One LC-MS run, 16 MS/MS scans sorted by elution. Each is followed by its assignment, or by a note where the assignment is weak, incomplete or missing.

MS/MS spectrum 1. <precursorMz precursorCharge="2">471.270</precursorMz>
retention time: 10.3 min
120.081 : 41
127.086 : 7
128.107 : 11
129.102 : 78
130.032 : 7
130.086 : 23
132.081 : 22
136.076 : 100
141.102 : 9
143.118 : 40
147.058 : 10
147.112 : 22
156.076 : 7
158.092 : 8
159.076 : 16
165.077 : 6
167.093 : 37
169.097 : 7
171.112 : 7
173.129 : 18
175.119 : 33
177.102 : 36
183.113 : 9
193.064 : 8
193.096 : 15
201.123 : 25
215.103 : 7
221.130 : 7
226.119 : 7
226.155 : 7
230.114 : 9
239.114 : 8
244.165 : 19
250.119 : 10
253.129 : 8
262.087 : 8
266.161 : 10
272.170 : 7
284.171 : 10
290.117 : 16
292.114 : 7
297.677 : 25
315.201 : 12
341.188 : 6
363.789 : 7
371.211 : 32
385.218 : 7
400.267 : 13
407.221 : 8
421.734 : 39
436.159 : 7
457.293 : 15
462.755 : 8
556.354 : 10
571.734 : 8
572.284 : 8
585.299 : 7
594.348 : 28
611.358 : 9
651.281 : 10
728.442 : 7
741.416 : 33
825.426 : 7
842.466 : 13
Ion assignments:
- y1 +K, 147.112
- y2 +P, 244.165
- y3 +R, 400.267
- y4 +H(+57.02), 594.348
- y4^2, 297.677
- y5 +F, 741.416
- y5^2, 371.211
- y6 +T, 842.466
- y6^2, 421.734
- b2 +VT, 201.123
- y1-18, 129.102
- y1-17, 130.086
- y2-18, 226.155
- b2-18, 183.113
- a2, 173.129
- parent-17^2, 462.755
- immonium F, 120.081
Interpretation: VTFH(+57.02)RPK (0.75)

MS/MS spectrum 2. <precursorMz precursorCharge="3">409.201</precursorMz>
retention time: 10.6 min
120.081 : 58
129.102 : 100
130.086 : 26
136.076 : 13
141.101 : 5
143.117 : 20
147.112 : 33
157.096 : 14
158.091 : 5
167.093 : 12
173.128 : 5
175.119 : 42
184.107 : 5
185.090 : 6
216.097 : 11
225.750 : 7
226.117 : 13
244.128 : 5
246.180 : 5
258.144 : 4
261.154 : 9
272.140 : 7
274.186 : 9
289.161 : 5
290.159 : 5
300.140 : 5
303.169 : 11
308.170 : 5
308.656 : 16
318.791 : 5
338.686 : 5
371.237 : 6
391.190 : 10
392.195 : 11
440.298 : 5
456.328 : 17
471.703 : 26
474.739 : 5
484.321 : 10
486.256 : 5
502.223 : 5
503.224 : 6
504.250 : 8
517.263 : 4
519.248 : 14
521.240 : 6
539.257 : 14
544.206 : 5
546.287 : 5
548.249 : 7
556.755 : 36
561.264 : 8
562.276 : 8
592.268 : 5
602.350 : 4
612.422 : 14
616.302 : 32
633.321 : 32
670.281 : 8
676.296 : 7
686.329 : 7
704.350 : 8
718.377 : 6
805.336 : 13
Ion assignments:
- y1 +R, 175.119
- y2 +N, 289.161
- y4 +SQ, 504.250
- y5 +D(+57.02), 676.296
- y6 +E, 805.336
- y7^2 +H, 471.703
- y9^2 +GI, 556.755
- y1-17, 158.091
- a2, 143.117
- int. GIH, 308.170
Interpretation: LGIHED(+57.02)SQNR (0.70)

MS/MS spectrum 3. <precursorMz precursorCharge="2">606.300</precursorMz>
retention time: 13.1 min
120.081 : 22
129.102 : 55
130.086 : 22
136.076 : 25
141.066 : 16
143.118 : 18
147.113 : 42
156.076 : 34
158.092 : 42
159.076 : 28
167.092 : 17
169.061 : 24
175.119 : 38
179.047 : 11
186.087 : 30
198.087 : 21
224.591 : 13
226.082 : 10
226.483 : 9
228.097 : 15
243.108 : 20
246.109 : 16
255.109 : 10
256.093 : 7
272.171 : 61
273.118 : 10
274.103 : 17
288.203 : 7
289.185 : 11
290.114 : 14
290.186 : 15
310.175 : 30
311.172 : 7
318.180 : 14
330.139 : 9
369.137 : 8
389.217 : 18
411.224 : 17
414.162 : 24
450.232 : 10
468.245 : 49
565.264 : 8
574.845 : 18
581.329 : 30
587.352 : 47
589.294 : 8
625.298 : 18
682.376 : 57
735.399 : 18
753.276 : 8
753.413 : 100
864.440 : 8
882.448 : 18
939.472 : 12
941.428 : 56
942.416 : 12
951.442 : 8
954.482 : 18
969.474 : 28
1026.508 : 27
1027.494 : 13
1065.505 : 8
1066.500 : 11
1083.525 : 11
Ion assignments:
- y1 +K, 147.113
- y2 +Y, 310.175
- y3 +T, 411.224
- y4 +G, 468.245
- y5 +L, 581.329
- y6 +T, 682.376
- y7 +A, 753.413
- y8 +E, 882.448
- y10 +NS, 1083.525
- b2 +(+57.02)-AN, 243.108
- b3 +S, 330.139
- y1-18, 129.102
- y1-17, 130.086
- y4-18, 450.232
- y7-18, 735.399
- y8-18, 864.440
- y10-17, 1066.500
- b2-17, 226.082
- immonium Y, 136.076
Interpretation: (+57.02)-ANSEATLGTYK (0.40); or ANSE(+57.02)ATLGTYK (0.30)
Same sequence; the site is what is uncertain.

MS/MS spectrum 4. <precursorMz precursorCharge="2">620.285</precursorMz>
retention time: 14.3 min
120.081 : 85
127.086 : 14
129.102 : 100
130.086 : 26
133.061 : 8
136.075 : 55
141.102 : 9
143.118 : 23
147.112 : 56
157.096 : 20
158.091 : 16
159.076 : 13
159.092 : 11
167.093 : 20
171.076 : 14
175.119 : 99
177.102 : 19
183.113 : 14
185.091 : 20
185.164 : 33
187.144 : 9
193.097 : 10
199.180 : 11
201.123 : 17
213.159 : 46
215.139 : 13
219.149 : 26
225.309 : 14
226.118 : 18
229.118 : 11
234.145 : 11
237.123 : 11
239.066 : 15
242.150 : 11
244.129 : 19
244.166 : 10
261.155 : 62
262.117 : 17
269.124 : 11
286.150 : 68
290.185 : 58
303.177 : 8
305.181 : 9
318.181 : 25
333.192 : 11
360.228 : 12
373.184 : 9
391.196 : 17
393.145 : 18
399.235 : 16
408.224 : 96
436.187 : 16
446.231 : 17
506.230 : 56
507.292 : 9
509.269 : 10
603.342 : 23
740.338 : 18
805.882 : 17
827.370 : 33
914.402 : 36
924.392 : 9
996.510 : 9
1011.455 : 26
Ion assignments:
- y1 +K, 147.112
- y2 +S, 234.145
- y3 +A, 305.181
- y5 +GF, 509.269
- y7 +GC(+71.04), 740.338
- y8 +S, 827.370
- y9 +S, 914.402
- y10 +P, 1011.455
- y10^2, 506.230
- b2 +LD, 229.118
- y1-18, 129.102
- y1-17, 130.086
- a2, 201.123
- immonium F, 120.081
Interpretation: LDPSSGC(+71.04)GFASK (0.75)

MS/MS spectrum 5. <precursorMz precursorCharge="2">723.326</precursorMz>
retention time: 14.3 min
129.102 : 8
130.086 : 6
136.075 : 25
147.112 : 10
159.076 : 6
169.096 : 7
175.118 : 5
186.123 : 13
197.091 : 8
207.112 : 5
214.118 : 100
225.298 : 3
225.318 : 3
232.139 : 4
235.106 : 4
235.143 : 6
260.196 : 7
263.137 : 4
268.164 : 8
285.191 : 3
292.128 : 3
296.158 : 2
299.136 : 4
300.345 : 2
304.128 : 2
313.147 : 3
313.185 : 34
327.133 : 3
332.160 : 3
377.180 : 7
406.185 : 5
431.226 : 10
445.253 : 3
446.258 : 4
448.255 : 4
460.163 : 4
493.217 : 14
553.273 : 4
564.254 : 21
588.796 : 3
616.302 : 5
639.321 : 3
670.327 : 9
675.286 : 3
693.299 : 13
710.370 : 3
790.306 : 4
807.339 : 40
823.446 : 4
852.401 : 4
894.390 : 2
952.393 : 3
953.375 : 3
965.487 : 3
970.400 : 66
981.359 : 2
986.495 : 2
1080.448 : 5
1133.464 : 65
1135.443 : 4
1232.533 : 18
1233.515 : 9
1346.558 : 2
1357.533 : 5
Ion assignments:
- y1 +R, 175.118
- y2 +G, 232.139
- y3 +C(+71.04), 406.185
- y4 +S, 493.217
- y5 +A, 564.254
- y6 +E, 693.299
- y7 +N, 807.339
- y8 +Y, 970.400
- y9 +Y, 1133.464
- y10 +V, 1232.533
- b2 +VN, 214.118
- b3 +V, 313.185
- y6-18, 675.286
- y7-17, 790.306
- y8-18, 952.393
- y8-17, 953.375
- b2-17, 197.091
- b3-17, 296.158
- a2, 186.123
- a3, 285.191
- int. AS, 159.076
- int. VY-28, 235.143
- int. VY, 263.137
- int. YY-28, 299.136
- int. YY, 327.133
- int. NVY, 377.180
- immonium Y, 136.075
Interpretation: VNVYYNEASC(+71.04)GR (0.90)
Molecular formula: C61H92N18O21S
Residues whose order the peaks leave open: V1-N2

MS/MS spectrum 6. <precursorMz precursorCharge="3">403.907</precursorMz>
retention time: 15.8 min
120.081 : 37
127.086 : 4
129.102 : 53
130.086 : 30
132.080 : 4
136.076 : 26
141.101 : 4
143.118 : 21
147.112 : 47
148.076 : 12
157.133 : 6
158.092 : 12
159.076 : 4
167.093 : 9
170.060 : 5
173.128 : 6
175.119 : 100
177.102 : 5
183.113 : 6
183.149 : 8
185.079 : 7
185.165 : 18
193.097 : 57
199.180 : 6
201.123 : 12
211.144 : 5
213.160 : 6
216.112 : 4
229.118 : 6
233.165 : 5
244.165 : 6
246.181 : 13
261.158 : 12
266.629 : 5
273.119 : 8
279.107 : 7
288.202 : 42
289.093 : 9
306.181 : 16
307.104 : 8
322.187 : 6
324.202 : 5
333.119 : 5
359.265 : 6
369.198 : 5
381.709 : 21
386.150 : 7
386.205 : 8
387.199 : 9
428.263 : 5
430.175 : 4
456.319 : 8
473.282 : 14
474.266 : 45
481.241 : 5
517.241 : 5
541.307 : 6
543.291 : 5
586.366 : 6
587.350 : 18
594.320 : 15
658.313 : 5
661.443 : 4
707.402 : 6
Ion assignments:
- y1 +R, 175.119
- y2 +F, 322.187
- y5 +III, 661.443
- y6^2 +H(+57.02), 428.263
- y8^2 +PE, 541.307
- y1-17, 158.092
- b4-17^2, 266.629
- immonium F, 120.081
Interpretation: KPEH(+57.02)IIIFR (0.65)

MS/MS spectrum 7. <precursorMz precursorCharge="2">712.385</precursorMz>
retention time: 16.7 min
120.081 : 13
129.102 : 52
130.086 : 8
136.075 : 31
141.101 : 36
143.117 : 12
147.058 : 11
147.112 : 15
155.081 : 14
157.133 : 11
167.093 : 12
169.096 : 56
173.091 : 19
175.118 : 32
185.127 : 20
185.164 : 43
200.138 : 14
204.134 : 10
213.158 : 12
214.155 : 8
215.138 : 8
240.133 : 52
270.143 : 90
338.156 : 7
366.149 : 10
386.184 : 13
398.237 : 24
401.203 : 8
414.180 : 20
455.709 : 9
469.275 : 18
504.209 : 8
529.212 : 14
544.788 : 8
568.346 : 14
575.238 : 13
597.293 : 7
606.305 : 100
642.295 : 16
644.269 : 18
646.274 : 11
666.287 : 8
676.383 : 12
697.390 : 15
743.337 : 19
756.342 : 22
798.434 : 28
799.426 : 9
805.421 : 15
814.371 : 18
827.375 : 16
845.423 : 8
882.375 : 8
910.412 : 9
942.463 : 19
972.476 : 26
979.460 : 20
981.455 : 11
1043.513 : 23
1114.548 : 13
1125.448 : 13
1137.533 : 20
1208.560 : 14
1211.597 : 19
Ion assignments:
- y2 +GP, 173.091
- y3 +P, 270.143
- y4 +K, 398.237
- y5 +A, 469.275
- y6 +V, 568.346
- y7 +E, 697.390
- y8 +T, 798.434
- y9 +C(+71.04), 972.476
- y10 +A, 1043.513
- y11 +A, 1114.548
- y12 +P, 1211.597
- y12^2, 606.305
- b2 +LV, 213.158
- y2-18, 155.081
- a2, 185.164
- int. PAA, 240.133
- int. TEVA, 401.203
- int. PAAC(+71.04), 414.180
- int. C(+71.04)TEV, 504.209
- int. PAAC(+71.04)TE, 644.269
Interpretation: LVPAAC(+71.04)TEVAKPGP (0.90)
Molecular formula: C63H106N16O19S
Residues whose order the peaks leave open: L1-V2, G13-P14

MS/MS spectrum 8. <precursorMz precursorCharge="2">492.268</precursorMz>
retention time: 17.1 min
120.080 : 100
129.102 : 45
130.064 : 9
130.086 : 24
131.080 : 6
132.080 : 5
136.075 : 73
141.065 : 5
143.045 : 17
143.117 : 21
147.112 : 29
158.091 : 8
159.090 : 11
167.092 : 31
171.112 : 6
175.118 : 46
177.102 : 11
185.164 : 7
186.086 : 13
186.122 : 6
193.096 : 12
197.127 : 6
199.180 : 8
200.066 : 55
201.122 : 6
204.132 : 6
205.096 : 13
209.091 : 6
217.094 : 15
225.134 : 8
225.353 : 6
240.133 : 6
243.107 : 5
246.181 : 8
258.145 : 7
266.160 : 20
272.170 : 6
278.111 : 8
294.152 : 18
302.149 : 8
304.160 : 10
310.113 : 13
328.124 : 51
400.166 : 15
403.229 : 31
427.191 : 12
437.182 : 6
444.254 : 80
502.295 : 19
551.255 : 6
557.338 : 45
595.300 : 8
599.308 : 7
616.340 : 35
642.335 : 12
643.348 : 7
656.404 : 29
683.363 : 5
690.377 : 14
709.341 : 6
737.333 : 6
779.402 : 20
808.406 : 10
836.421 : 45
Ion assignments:
- y1 +R, 175.118
- y4 +PTA, 444.254
- y5 +I, 557.338
- y6 +V, 656.404
- b2 +(+27.99)-GG, 143.045
- b3 +G, 200.066
- b4 +Q, 328.124
- b5 +V, 427.191
- y1-17, 158.091
- b4-18, 310.113
- int. GGQ, 243.107
Interpretation: (+27.99)-GGGQVIPTAR (0.90)
Molecular formula: C41H70N14O14
Residues whose order the peaks leave open: G1-G2, P7-A9

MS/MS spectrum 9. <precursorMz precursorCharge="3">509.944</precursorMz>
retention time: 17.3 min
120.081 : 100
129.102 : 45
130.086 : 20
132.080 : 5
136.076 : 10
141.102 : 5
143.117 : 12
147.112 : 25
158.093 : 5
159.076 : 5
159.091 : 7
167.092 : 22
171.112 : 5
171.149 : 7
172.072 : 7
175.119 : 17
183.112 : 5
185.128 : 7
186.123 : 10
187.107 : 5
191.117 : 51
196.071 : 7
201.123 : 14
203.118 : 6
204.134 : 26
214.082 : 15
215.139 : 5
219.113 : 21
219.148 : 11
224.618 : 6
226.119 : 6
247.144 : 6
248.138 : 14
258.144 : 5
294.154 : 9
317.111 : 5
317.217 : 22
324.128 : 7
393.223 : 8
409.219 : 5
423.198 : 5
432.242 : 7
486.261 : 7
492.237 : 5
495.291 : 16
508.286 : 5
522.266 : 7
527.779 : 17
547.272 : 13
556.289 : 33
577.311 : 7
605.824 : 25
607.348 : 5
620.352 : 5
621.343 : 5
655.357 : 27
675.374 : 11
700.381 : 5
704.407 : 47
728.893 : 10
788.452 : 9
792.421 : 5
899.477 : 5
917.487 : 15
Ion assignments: none
Interpretation: unknown

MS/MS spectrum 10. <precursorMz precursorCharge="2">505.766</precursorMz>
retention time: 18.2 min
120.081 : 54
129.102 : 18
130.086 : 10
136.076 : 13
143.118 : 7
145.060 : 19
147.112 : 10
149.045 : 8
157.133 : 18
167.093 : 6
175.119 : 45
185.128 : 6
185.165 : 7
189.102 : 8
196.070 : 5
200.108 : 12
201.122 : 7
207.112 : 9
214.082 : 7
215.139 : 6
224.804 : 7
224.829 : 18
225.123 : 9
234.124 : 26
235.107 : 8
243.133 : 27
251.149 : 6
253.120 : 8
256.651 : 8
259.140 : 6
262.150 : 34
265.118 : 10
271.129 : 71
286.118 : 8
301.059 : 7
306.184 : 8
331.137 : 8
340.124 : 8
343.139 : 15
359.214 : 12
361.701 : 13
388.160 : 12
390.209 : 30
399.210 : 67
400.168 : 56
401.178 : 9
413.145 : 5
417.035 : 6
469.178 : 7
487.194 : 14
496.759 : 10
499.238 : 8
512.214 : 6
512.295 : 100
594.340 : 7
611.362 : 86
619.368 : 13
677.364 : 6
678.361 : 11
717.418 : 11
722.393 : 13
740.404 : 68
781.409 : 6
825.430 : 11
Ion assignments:
- y1 +R, 175.119
- y2 +S, 262.150
- y3 +H, 399.210
- y4 +I, 512.295
- y4^2, 256.651
- y5 +V, 611.362
- y5^2, 306.184
- y6 +E, 740.404
- b2 +(+27.99)-EL, 271.129
- b3 +E, 400.168
- b4 +V, 499.238
- y5-17, 594.340
- y6-18, 722.393
- y6-18^2, 361.701
- b2-18, 253.120
- a2, 243.133
- parent-18^2, 496.759
- int. IH, 251.149
Interpretation: (+27.99)-ELEVIHSR (0.90)
Molecular formula: C43H71N13O15
Residues whose order the peaks leave open: E1-L2

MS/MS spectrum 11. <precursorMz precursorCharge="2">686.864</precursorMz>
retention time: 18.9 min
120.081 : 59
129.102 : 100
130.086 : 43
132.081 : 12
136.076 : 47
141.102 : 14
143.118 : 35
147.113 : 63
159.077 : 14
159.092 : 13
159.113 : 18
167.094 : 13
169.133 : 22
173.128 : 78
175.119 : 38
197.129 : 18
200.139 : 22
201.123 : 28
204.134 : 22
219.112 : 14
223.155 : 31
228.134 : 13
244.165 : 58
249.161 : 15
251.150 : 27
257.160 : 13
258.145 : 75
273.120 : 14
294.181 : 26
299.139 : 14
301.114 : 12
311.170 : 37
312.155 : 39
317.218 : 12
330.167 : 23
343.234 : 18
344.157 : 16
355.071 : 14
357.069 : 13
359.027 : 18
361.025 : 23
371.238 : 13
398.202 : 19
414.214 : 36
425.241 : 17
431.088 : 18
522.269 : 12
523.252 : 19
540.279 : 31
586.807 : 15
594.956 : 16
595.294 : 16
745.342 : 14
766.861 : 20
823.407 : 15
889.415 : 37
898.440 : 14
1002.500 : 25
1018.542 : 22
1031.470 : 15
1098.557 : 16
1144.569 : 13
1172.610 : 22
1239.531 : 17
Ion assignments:
- y1 +K, 147.113
- y7, 889.415
- y8 +I, 1002.500
- y10 +GL, 1172.610
- y10^2, 586.807
- b2 +SI, 201.123
- b3 +G, 258.145
- b10, 1098.557
- y1-18, 129.102
- y1-17, 130.086
- y2-18, 257.160
- a2, 173.128
- immonium F, 120.081
Interpretation: SIGLIGH(+57.02)TFDQK (0.50); or SIGLIGHTFD(+57.02)QK (0.25)
Same sequence; the site is what is uncertain.

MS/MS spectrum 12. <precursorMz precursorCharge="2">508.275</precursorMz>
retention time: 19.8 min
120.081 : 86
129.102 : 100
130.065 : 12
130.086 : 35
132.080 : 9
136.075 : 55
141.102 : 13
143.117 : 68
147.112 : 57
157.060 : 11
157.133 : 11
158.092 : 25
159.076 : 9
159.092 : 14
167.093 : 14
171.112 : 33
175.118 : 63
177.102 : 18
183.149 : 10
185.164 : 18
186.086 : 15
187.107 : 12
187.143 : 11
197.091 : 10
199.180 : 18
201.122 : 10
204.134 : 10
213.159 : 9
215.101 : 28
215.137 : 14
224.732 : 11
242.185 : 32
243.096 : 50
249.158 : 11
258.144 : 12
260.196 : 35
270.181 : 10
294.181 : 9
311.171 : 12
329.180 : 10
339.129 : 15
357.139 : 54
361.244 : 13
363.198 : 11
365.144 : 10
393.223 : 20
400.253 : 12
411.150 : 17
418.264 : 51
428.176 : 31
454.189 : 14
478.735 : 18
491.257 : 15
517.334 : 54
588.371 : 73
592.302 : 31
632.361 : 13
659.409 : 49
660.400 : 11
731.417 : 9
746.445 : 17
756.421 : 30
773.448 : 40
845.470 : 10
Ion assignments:
- y1 +K, 147.112
- y2 +I, 260.196
- y3 +T, 361.244
- y4 +G, 418.264
- y5 +V, 517.334
- y6 +A, 588.371
- y7 +A, 659.409
- y8 +N, 773.448
- b2 +(+27.99)-DV, 243.096
- b3 +N, 357.139
- b4 +A, 428.176
- y1-18, 129.102
- y1-17, 130.086
- y2-18, 242.185
- y4-18, 400.253
- y8-17, 756.421
- b3-18, 339.129
- b4-17, 411.150
- a2, 215.101
- int. AV-28, 143.117
- int. NA-28, 158.092
- int. GT, 159.076
- int. AV, 171.112
- int. NA, 186.086
- int. TI-28, 187.143
- int. TI, 215.137
- int. VGT, 258.144
- int. AVGT, 329.180
Interpretation: (+27.99)-DVNAAVGTIK (0.85)
Molecular formula: C43H74N12O16
Residues whose order the peaks leave open: D1-V2

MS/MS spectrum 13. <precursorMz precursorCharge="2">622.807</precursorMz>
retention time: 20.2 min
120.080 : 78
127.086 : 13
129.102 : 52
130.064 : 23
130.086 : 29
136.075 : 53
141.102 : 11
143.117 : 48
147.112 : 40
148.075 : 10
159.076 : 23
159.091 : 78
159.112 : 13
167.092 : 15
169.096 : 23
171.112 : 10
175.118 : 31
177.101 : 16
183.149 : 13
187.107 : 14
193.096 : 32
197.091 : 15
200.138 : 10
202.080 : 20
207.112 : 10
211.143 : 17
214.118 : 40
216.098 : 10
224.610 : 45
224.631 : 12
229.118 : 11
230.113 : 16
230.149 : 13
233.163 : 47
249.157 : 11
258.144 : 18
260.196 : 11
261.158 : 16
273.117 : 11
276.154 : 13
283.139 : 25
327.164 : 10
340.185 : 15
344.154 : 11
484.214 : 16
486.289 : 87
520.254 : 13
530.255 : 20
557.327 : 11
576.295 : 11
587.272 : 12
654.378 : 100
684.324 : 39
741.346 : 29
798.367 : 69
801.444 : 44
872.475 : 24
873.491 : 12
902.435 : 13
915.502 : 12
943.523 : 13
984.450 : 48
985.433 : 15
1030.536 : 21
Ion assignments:
- y1 +K, 147.112
- y4 +PND(+57.02), 530.255
- y5 +G, 587.272
- y6 +P, 684.324
- y7 +G, 741.346
- y8 +G, 798.367
- y9 +W, 984.450
- b2 +IF, 261.158
- y1-18, 129.102
- y1-17, 130.086
- y9-17^2, 484.214
- a2, 233.163
- immonium F, 120.080
- immonium W, 159.091
Interpretation: IFWGGPGPND(+57.02)K (0.70)

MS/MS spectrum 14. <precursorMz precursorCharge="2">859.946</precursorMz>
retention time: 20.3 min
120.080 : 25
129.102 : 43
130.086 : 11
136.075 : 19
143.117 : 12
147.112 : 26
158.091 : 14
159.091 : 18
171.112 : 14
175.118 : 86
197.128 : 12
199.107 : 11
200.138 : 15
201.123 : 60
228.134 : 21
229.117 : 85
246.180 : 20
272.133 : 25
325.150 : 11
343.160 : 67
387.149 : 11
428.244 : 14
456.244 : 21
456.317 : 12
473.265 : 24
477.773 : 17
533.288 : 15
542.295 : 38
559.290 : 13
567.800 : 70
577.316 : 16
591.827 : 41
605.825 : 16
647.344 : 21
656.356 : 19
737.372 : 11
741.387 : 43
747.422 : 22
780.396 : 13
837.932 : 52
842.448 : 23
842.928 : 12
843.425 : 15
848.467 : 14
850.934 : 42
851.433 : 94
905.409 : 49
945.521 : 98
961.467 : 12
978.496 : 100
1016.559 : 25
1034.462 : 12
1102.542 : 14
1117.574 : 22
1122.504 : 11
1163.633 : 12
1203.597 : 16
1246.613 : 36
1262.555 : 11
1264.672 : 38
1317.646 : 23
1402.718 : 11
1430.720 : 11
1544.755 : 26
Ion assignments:
- y1 +R, 175.118
- y6, 780.396
- y8 +PT, 978.496
- y9^2 +R, 567.800
- b2 +(+27.99)-SL, 229.117
- b3 +N, 343.160
- b4 +I, 456.244
- b6 +ER, 741.387
- b9 +PTY, 1102.542
- b10 +T, 1203.597
- b11 +N, 1317.646
- b12 +L, 1430.720
- b13 +N, 1544.755
- y1-17, 158.091
- y2-17, 272.133
- y8-17, 961.467
- y9-17, 1117.574
- y9-17^2, 559.290
- y10-17, 1246.613
- y12-17^2, 737.372
- b3-18, 325.150
- a2, 201.123
- a12, 1402.718
- parent-18^2, 850.934
- parent-17^2, 851.433
- int. PT-28, 171.112
- int. PT, 199.107
- int. LN-28, 200.138
- int. LN, 228.134
- immonium Y, 136.075
Interpretation: (+27.99)-SLNIERPTYTNLNR (0.65); or S(+27.99)LNIERPTYTNLNR (0.15)
Same sequence; the site is what is uncertain.

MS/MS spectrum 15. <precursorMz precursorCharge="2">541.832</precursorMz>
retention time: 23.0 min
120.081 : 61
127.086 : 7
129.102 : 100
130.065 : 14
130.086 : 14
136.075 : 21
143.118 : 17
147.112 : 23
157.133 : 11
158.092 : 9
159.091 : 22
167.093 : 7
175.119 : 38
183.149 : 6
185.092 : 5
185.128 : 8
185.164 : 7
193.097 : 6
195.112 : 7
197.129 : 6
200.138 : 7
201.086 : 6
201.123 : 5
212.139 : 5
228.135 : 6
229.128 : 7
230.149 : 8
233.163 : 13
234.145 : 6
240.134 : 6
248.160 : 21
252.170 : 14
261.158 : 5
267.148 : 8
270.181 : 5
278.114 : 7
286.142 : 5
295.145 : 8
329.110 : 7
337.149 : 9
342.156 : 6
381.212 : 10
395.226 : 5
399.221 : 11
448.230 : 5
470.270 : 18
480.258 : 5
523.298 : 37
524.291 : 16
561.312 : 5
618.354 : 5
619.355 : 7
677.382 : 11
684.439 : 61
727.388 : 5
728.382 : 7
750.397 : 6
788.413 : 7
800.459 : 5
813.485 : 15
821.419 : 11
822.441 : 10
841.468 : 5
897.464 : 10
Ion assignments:
- y1 +R, 175.119
- y6, 684.439
- y7 +E, 813.485
- b2 +(+27.99)-LK, 270.181
- b3 +E, 399.221
- y1-17, 158.092
- b2-18, 252.170
- b3-18, 381.212
Interpretation: (+27.99)-LKEPSVLLR (0.35)

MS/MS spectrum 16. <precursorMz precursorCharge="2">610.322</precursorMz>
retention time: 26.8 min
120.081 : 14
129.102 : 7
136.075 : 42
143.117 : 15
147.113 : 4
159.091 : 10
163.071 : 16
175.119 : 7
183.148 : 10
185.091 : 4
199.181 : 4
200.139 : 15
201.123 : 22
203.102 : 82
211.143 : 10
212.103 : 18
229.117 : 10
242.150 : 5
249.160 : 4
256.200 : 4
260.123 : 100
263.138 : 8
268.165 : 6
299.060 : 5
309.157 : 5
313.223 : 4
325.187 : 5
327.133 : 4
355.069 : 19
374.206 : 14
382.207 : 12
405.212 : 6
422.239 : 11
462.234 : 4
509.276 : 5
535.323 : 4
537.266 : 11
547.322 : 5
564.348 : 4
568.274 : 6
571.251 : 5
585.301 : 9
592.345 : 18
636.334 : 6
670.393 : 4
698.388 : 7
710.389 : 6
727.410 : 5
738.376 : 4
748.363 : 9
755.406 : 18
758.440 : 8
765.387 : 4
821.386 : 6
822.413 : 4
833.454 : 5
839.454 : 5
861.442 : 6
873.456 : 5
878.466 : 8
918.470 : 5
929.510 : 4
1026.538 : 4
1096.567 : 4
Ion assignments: none
Interpretation: none found

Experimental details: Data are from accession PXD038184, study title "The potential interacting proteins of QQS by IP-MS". Sample: Arabidopsis thaliana. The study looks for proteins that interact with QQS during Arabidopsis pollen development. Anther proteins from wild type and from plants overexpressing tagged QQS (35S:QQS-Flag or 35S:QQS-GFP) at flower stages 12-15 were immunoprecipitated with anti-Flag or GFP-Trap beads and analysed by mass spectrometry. Sample details: material: anthers; time: flower stage 12-15; extract: immunoprecipitate. Digestion of the proteins employed trypsin. The fragmentation method was HCD, and the measurements were made on LTQ.